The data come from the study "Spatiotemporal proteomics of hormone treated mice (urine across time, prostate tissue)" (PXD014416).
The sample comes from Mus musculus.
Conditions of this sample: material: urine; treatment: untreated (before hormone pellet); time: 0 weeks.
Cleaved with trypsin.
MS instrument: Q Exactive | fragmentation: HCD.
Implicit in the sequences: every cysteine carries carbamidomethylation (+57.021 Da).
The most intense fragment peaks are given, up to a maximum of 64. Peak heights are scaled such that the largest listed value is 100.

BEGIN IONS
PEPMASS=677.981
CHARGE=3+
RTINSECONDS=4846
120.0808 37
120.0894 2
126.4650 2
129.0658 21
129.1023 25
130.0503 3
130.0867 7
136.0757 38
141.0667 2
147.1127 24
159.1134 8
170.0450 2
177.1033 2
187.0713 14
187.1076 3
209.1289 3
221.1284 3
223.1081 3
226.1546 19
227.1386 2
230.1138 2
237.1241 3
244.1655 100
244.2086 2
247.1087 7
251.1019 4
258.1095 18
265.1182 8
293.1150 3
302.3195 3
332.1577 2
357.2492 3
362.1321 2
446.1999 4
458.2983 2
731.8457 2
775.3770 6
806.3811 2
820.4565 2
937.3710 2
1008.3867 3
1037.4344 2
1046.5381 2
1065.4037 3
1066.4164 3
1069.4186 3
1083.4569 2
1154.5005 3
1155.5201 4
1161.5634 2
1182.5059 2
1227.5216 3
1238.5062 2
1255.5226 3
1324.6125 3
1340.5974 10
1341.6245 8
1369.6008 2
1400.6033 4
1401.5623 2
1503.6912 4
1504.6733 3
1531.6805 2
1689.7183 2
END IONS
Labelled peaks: {"y1 +K": 147.1127, "y2 +P": 244.1655, "y3 +I": 357.2492, "y4 +T": 458.2983, "y7 +NTF": 820.4565, "y10 +D(na)GF": 1161.5634, "y11 +Y": 1324.6125, "y14++ +SVT": 806.3811, "b2 +AG": 129.0658, "b3 +E": 258.1095, "b9": 1008.3867, "b10 +G": 1065.4037, "y1-H2O": 129.1023, "y1-NH3": 130.0867, "y2-H2O": 226.1546, "y2-NH3": 227.1386, "a3": 230.1138, "internal-SV-CO": 159.1134, "internal-GE": 187.0713, "internal-SV": 187.1076, "internal-YS-CO": 223.1081, "internal-TY-CO": 237.1241, "internal-TY-H2O": 247.1087, "internal-YS": 251.1019, "internal-TY": 265.1182, "internal-EY": 293.1150, "imm(F)": 120.0808, "imm(Y)": 136.0757, "b10 13C": 1066.4164}
ID: AGEYSVTYDGFNTFTIPK, carrying a sodium ion in place of a proton (+21.982 Da) at an undetermined site
Chance of being right: 90%
Precursor neutral mass: 2030.921 Da